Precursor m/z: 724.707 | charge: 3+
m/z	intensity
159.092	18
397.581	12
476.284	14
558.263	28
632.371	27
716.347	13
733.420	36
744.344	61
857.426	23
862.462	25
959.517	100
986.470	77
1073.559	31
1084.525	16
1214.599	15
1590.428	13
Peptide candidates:
  RDTANWLEINPETGVISTR - 0.99
Share of listed intensity explained: 89% | Backbone bonds with an ion: 10 of 18 | Organism: Rattus norvegicus | Precursor neutral mass: 2171.099 Da | Peptide ends: one end was not made by the enzyme
Ion assignments:
159.092	18	imm W
397.581	12	none
476.284	14	y_4+
558.263	28	b_5+
632.371	27	y_6+
716.347	13	a_6+
733.420	36	y_7+
744.344	61	b_6+
857.426	23	b_7+
862.462	25	y_8+
959.517	100	y_9+
986.470	77	b_8+
1073.559	31	y_10+
1084.525	16	none
1214.599	15	none
1590.428	13	none

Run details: Biological source: Rattus norvegicus. Protease used: trypsin.